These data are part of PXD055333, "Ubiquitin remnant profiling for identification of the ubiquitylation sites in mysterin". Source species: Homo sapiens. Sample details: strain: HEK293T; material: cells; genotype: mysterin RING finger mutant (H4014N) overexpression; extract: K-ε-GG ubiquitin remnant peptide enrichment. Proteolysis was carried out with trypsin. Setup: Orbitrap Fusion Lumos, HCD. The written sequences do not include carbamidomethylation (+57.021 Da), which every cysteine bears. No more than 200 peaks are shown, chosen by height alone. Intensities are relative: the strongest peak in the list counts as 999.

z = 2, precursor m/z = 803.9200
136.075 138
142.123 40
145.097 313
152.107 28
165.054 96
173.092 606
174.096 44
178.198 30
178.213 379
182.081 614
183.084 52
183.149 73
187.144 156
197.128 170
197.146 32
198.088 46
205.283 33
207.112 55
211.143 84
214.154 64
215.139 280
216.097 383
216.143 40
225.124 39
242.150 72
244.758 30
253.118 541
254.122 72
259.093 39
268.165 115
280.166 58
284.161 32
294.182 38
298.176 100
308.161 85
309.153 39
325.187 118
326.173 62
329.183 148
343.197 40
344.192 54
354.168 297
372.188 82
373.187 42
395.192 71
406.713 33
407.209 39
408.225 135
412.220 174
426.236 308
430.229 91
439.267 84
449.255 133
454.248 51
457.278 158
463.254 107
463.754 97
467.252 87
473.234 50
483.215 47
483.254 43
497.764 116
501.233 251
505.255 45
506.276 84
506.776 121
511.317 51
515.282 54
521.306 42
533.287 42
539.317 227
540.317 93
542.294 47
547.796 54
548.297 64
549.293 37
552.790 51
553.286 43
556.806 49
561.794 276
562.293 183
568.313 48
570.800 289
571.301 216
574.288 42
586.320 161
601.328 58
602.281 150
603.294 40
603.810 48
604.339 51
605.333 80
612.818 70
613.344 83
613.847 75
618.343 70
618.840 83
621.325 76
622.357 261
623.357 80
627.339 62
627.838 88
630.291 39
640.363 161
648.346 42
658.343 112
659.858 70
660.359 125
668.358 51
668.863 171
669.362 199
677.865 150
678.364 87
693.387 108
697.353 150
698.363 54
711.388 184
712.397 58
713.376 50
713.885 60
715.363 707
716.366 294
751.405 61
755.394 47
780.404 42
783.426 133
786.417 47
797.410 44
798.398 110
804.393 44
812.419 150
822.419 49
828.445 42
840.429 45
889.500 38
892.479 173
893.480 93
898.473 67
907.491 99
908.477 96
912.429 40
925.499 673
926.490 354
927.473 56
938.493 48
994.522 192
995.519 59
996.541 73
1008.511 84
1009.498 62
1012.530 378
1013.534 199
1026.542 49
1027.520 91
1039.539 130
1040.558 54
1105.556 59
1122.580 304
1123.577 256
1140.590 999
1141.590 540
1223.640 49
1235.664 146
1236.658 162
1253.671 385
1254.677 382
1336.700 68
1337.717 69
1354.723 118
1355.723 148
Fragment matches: 1140.590 is b9, 715.363 is b5, 925.499 is b7, 182.081 is y1, 173.092 is internal-TA, 253.118 is y2, 1141.590 is b9 isotope, 1253.671 is b10, 216.097 is internal-SQ, 1254.677 is b10 isotope, 1012.530 is b8, 145.097 is internal-TA-28, 426.236 is internal-PLSQ, 1122.580 is b9-18, 354.168 is y3, 716.366 is b5 isotope, 570.800 is b9^2, 215.139 is b2, 561.794 is b9-18^2, 1123.577 is b9-18 isotope, 501.233 is internal-K(gg)EE, 539.317 is internal-PLSQI, 571.301 is b9^2 isotope, 669.362 is b11-18^2 isotope, 1013.534 is b8 isotope, 994.522 is b8-18, 562.293 is b9-18^2 isotope, 892.479 is y8, 668.863 is b11-18^2, 197.128 is b2-18, 1236.658 is b10-17, 640.363 is internal-PLSQIT, 586.320 is b4, 457.278 is b3, 187.144 is a2, 677.865 is b11^2, 602.281 is internal-TK(gg)EE, 697.353 is b5-18, 812.419 is b6, 329.183 is internal-LSQ, 1355.723 is b11 isotope, 1235.664 is b10-18, 136.075 is imm. Y, 506.776 is b8^2, 325.187 is internal-QIT-18, 1354.723 is b11, 497.764 is b8-18^2, 463.254 is b7^2, 298.176 is internal-PLS, 907.491 is b7-18, 463.754 is b7^2 isotope, 908.477 is b7-17, 540.317 is internal-PLSQI isotope, 893.480 is y8 isotope, 430.229 is internal-SQIT, 627.838 is b10^2 isotope, 467.252 is y4, 678.364 is b11^2 isotope, 211.143 is internal-PL, 439.267 is b3-18, 618.840 is b10-18^2 isotope, 372.188 is internal-K(gg)E, 183.149 is internal-PL-28, 254.122 is y2 isotope, 242.150 is internal-QI, 618.343 is b10-18^2, 1336.700 is b11-18, 214.154 is internal-QI-28, 627.339 is b10^2, 995.519 is b8-18 isotope, 280.166 is internal-PLS-18, 698.363 is b5-18 isotope, 344.192 is internal-TK(gg), 183.084 is y1 isotope, 454.248 is b7-18^2, 713.376 is b12^2, 473.234 is internal-TK(gg)E, 568.313 is b4-18, 198.088 is internal-SQ-18, 174.096 is internal-TA isotope, 216.143 is b2 isotope, 343.197 is internal-QIT, 259.093 is internal-EE, 406.713 is b6^2
Possible sequences:
1. LTK(gg)EEPLSQITAY, probability 0.99
Mods: a diglycine remnant of ubiquitin on K3 | Elemental formula: C71H115N17O25 | Theoretical neutral mass: 1605.8250 Da | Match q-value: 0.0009 | Protein's organism: Homo sapiens | Observed mass: 1605.825 Da | Cleavage: one end was not made by the enzyme